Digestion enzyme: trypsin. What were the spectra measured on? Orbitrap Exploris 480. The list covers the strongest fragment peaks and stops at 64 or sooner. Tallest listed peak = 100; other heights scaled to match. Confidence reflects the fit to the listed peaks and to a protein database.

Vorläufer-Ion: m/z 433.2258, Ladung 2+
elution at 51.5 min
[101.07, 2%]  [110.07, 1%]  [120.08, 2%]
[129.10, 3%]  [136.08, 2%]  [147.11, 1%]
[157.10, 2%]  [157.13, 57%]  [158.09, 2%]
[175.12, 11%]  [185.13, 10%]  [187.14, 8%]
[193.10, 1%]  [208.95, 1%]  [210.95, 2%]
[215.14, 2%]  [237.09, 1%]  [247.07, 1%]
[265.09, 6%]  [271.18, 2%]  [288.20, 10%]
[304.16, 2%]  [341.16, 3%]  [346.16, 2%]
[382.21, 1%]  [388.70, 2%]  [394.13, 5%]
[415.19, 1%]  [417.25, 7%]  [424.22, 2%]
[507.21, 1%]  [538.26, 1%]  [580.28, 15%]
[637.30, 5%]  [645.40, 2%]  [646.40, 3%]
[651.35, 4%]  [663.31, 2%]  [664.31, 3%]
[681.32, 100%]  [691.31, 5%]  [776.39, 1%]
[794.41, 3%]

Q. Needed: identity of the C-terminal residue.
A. Arginine [R].

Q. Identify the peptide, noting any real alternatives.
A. AITM[+31.9898]EIR
Reliability: highly likely

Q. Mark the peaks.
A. 157.13 is a2 | 158.09 is y1-NH3 | 175.12 is y1 | 185.13 is b2 | 187.14 is int(IT-CO) | 215.14 is int(IT) | 237.09 is int(TM[+31.9898]-CO) | 247.07 is int(TM[+31.9898]-H2O) | 265.09 is int(TM[+31.9898]) | 271.18 is y2-NH3 | 288.20 is y2 | 341.16 is y5^2+ | 388.70 is y6-H2O^2+ | 394.13 is int(TM[+31.9898]E) | 417.25 is y3 | 424.22 is parent-H2O^2+ | 507.21 is int(ITM[+31.9898]E) | 580.28 is y4 | 663.31 is y5-H2O | 681.32 is y5 | 776.39 is y6-H2O | 794.41 is y6